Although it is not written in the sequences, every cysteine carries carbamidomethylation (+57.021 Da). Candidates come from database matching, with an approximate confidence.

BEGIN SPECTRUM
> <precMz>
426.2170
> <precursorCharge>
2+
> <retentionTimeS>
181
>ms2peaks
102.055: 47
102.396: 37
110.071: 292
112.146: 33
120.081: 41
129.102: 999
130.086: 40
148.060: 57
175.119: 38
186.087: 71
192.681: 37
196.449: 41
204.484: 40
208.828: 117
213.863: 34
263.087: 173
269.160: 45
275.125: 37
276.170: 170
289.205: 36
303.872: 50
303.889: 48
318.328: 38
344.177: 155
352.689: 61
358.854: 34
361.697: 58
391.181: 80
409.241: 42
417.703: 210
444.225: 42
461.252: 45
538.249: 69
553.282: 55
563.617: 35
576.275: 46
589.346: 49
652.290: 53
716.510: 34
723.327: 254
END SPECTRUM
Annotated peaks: 148.060: y1, 263.087: y2, 391.181: y3, 538.249: y4, 652.290: y5, 723.327: y6, 461.252: b4, 589.346: b5, 352.689: b6++, 444.225: b4-NH3, 344.177: b6-NH3++, 417.703: p-NH3++, 120.081: Imm-F
Assignment: KANFKDQ(+0.98)
Confidence: 99%
Mods: deamidation on Q7; Formula: C37H58N10O13; Monoisotopic mass: 850.4185 Da; Matched intensity: 33%; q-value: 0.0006; Organism: Homo sapiens; Order taken from the database: none

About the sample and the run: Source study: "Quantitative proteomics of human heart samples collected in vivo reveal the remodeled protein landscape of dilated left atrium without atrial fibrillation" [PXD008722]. Sample origin: Homo sapiens. Sample conditions: material: right atrium biopsy; clinical group: mitral valve regurgitation; fraction: 5. Enzyme: trypsin. Acquired on Q Exactive with HCD.